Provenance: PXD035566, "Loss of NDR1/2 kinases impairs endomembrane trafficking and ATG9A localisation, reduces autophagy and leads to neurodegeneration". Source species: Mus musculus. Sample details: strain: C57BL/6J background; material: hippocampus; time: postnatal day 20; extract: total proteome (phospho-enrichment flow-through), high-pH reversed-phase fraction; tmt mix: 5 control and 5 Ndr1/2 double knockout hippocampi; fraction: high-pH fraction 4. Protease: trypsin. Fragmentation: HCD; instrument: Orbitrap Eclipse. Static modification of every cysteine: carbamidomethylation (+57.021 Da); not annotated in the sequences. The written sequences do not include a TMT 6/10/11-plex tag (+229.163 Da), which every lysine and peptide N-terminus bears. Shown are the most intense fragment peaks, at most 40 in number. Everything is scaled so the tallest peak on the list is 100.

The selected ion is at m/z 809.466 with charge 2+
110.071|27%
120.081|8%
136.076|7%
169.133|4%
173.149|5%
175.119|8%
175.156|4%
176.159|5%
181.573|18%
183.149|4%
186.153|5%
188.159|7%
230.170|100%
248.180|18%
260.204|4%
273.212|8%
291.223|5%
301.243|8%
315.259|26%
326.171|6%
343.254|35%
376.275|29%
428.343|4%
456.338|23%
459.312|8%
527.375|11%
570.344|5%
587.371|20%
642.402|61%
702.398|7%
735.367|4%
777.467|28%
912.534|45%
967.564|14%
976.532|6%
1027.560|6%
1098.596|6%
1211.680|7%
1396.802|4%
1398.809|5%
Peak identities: 230.170 cleaved tag | 642.402 b4 | 912.534 y6-CH4SO | 343.254 b1 | 376.275 y1 | 777.467 p-CH4SO^2 | 315.259 a1 | 456.338 b2 | 587.371 y3-CH4SO | 967.564 b7 | 527.375 b3 | 459.312 y2-CH4SO | 702.398 y4-CH4SO | 1211.680 y9-CH4SO | 976.532 y6 | 1098.596 y8-CH4SO | 326.171 DPL internal | 1027.560 y7-CH4SO | 428.343 a2
Possible identities:
1. ILADPLDQM[Oxidation]K, very high, 99%
Modifications: oxidation on M9
Formula: C66[13C]8H126N14[15N]2O21S
Matched intensity: 73%
Backbone bonds with an ion: 6 of 9
From protein: Reticulon-1 (Rtn1, Q8K0T0)
Residues: 181-190
Protein's organism: Mus musculus